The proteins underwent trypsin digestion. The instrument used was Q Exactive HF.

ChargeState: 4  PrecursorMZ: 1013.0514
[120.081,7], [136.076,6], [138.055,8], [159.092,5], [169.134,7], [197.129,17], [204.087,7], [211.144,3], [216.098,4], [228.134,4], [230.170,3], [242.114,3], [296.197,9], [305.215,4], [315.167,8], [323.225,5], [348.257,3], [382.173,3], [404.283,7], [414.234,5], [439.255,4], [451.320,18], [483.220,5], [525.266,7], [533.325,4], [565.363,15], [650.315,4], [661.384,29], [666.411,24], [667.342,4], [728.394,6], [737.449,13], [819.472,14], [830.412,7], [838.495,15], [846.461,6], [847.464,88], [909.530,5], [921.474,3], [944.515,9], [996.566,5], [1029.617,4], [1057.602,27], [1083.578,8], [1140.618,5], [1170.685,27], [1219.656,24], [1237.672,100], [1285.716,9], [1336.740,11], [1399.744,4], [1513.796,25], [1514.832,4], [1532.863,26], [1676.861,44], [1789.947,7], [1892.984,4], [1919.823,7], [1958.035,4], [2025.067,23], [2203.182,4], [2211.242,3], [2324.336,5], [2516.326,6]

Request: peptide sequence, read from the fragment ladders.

From precursor m/z 1013.0514 and charge 4+, the neutral mass comes to 4048.176 Da.

From a start of water plus a proton (19.018), the y ions read from the C-terminal end:
y1 451.320: +432.302 = K(+304.21)
y2 565.363: +114.043 = N
y3 666.411: +101.048 = T
y4 737.449: +71.038 = A
y5 838.495: +101.046 = T
y6 909.530: +71.035 = A
y7 996.566: +87.036 = S
y9 1140.618: +144.052 = perhaps G + S (order unknown)
y10 1237.672: +97.054 = P
y11 1336.740: +99.068 = V
y13 1532.863: +196.123 = perhaps P + V (order unknown)
Delta mass, final y ion to intact peptide (MH+): 2516.32 = a gap (residues unknown)

Stepping through the b ions from the N-terminus, beginning from a proton (1.007):
b1 404.283: +403.276 = V with the terminal +304.21
b2 533.325: +129.042 = E
b? 661.384: +128.059 = perhaps Q, or A + G (order unknown)
b? 847.464: +186.080 = W
b? 944.515: +97.051 = P
b? 1057.602: +113.087 = L/I
b? 1170.685: +113.083 = L/I
b? 1285.716: +115.031 = D
b? 1399.744: +114.028 = N
b? 1513.796: +114.052 = N
b? 1676.861: +163.065 = Y
b? 1789.947: +113.086 = L/I
b? 2203.182: +413.235 = a gap (residues unknown)

Between the cleavages of b 2203.182 and y 1532.863, by the precursor mass: 314.15 = perhaps Q + W (order unknown)

Putting the steps together: [+304.2071]-VE<gap 128.059>WPLLDNNYL<gap 413.235><gap 314.15><gap 196.123>VP<gap 144.052>SATATNK[+304.2071]. This is not a full sequence. Mass does not tell L from I, so L stands for either.

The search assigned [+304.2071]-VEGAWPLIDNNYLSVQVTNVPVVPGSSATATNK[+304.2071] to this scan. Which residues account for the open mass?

128.059 = GA (calculated 128.059)
413.235 = SVQV (calculated 413.227)
314.15 = TNV (calculated 314.159)
196.123 = PV (calculated 196.121)
144.052 = GS (calculated 144.053)
Its calculated mass is 4048.177 Da, and the precursor gives 4048.176.

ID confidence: 99%
Fragment matches: 136.08 = immonium Y, 159.09 = immonium W, 169.13 = int(VP-CO), 197.13 = int(VP), 211.14 = int(PL), 216.10 = int(TN), 228.13 = int(VQ), 242.11 = int(PGS), 296.20 = int(VPV), 305.22 = cleaved tag, 315.17 = int(SVQ), 404.28 = b1, 414.23 = int(SVQV), 439.26 = int(PLID), 451.32 = y1, 533.33 = b2, 565.36 = y2, 661.38 = b4, 666.41 = y3, 667.34 = int(PLIDNN), 737.45 = y4, 819.47 = a5, 838.50 = y5, 847.46 = b5, 909.53 = y6, 944.52 = b6, 996.57 = y7, 1057.60 = b7, 1140.62 = y9, 1170.69 = b8, 1219.66 = y10-H2O, 1237.67 = y10, 1285.72 = b9, 1336.74 = y11, 1399.74 = b10, 1513.80 = b11, 1532.86 = y13, 1676.86 = b12, 1789.95 = b13, 1958.04 = b15-H2O, 2203.18 = b17